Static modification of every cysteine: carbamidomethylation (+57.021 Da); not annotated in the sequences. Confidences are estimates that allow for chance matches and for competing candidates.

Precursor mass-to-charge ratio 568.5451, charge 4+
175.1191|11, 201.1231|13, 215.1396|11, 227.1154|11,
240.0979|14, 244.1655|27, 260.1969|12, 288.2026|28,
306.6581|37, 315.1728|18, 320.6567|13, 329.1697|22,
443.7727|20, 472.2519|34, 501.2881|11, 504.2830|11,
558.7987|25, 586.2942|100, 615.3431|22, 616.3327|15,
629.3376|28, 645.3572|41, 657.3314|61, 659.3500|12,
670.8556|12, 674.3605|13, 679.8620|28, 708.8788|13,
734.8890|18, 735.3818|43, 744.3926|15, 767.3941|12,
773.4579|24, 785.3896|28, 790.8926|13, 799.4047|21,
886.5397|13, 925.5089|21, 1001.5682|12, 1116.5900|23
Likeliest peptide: SRLDNAQQEIDDLKAENALK - almost certain
Modified residues: none
Formula: C94H159N29O36
Calculated monoisotopic mass: 2270.1503 Da
Share of listed intensity explained: 69%
Bond coverage: 12 of 19
Fragment annotation: 586.2942 b5, 657.3314 b6, 735.3818 y13-NH3 2+, 645.3572 y6, 472.2519 b4, 679.8620 y12 2+, 629.3376 a6, 785.3896 b7, 558.7987 y10 2+, 773.4579 y7, 1116.5900 y10, 329.1697 b6 2+, 615.3431 y11 2+, 799.4047 y14-NH3 2+, 443.7727 y8 2+, 734.8890 y13-H2O 2+, 320.6567 b6-NH3 2+, 886.5397 y8, 1001.5682 y9, 670.8556 y12-H2O 2+, 260.1969 y2, 227.1154 b2-NH3, 501.2881 y9 2+

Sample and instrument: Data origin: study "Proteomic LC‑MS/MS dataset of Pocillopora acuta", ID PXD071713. The sample was sourced from Pocillopora acuta. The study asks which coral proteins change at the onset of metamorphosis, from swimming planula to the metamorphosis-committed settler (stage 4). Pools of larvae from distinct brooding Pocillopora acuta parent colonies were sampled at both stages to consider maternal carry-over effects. Sample details: material: whole larvae (pool of 10); time: planula larva. Proteolytic enzyme: trypsin. Recorded with HCD fragmentation (instrument: Q Exactive HF).